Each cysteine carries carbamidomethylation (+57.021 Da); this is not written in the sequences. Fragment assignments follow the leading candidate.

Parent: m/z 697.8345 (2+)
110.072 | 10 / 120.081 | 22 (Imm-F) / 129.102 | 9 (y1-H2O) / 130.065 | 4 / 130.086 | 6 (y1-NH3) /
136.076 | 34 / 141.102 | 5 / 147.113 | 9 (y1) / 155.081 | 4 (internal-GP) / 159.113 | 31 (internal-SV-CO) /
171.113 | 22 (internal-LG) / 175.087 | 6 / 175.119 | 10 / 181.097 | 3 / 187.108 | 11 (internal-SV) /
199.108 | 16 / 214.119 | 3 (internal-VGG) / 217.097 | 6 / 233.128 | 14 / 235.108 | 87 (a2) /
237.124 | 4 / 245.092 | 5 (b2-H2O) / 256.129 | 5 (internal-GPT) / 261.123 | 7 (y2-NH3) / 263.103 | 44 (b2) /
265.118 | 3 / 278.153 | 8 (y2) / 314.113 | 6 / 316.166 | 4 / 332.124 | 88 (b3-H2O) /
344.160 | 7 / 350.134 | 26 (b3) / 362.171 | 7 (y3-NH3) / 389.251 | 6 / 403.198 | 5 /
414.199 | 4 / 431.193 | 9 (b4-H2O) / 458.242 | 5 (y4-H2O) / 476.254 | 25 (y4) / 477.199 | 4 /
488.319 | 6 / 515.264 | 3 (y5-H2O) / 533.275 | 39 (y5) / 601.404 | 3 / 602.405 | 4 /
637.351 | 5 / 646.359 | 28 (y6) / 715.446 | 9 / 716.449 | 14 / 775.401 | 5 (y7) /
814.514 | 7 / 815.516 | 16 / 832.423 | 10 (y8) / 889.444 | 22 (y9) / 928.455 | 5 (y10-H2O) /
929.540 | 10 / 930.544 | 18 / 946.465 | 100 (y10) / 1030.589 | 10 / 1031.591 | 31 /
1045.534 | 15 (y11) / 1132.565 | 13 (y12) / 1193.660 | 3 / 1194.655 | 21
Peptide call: DFSVGGGELGPTMK - confident
Formula: C60H95N15O21S
Bond coverage: 11 of 13
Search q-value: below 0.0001
Precursor neutral mass: 1393.654 Da
Likely interfering peptide: TPYTDVNLVTIR [z=2] - y1 = 175.119, b2 = 199.108, y3 = 389.251, y4 = 488.319, y5 = 601.404, y6 = 715.446, y7 = 814.514, y8 = 929.540, y9 = 1030.589, y10 = 1193.660

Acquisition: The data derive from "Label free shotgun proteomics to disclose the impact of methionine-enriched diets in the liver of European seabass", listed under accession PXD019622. This one is from Dicentrarchus labrax. Conditions of this sample: material: liver; time: 85 days of feeding. The sample was digested using trypsin. The instrument used was Q Exactive.